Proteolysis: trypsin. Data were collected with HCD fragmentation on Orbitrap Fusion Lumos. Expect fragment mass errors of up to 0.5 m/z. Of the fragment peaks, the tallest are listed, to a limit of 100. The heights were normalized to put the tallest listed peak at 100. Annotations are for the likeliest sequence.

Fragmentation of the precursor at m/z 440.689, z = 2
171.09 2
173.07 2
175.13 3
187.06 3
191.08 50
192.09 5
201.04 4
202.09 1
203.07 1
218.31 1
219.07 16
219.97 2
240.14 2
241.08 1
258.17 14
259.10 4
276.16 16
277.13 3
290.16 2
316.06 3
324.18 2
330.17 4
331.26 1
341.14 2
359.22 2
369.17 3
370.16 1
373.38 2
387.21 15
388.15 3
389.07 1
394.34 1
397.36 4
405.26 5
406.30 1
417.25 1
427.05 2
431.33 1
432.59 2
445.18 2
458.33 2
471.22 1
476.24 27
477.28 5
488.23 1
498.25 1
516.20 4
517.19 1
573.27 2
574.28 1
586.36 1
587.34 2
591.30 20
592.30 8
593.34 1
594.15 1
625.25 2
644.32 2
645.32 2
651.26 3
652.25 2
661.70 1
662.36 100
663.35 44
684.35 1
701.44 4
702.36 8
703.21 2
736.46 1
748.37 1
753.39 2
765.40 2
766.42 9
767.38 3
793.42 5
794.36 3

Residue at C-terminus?
That is lysine (K).

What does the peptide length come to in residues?
A total of 8 residues.

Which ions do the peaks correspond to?
276.16  y2
591.30  y5
662.36  y6
793.42  y7
397.36  y7^2
219.07  b2
258.17  y2-18
644.32  y6-18
201.04  b2-18
191.08  a2
387.21  b4-18 or y3-18
476.24  y4 or b5
592.30  y5+i
663.35  y6+i
794.36  y7+i

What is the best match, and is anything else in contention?
- SMADAEEK [99%]

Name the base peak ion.
For m/z 662.36, the assignment is y6: the last 6 residues (ADAEEK), charge 1+.

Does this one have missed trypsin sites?
None were missed.